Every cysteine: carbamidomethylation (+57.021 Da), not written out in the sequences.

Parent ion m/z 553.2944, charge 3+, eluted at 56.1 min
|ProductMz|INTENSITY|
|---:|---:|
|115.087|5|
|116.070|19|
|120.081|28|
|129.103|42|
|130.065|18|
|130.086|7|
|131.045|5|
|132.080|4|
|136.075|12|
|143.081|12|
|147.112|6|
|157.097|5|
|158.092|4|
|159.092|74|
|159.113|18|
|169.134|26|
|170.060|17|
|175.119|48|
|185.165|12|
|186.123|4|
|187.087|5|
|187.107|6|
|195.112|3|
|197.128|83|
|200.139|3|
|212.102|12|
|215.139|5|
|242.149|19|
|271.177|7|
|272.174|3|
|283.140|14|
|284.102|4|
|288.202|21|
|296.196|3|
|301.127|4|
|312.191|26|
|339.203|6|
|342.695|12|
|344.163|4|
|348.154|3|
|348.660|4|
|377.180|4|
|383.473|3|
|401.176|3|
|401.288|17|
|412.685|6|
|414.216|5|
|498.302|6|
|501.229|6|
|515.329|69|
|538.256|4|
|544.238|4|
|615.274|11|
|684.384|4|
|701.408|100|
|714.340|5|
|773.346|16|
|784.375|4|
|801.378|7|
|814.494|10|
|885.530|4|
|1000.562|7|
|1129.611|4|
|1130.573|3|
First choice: (+43.01)-SVNGKEDAIWNLLR (confident)
Modifications: carbamylation on the N-terminus | Formula: C72H116N22O23 | Monoisotopic mass: 1656.8584 Da | Mass error: +1.8 ppm | Bond coverage: 12 of 13 | Protein match: Lactotransferrin (LTF, P02788) | Location: 278-291 | Measured neutral mass: 1656.861 Da
What each peak is: b1 (131.045); y1-NH3 (158.092); Imm-W (159.092); y1 (175.119); internal GK (186.123); b2-H2O (212.102); y2-NH3 (271.177); y2 (288.202); internal WN (301.127); y5-NH3^2+ (342.695); b3 (344.163); b4 (401.176); y3 (401.288); internal IWN (414.216); y4-NH3 (498.302); y4 (515.329); y5-NH3 (684.384); y5 (701.408); b7 (773.346); y6 (814.494); y7 (885.530); y8 (1000.562); y9 (1129.611)

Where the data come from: The sample is from Homo sapiens. The sample: material: lung tissue; clinical group: lung squamous cell carcinoma tumor; method: label-free LC-MS/MS, Q Exactive, basic reversed-phase fractionation; fraction: bRPLC fraction 06. The protease used was trypsin. Peptide fragmentation: HCD.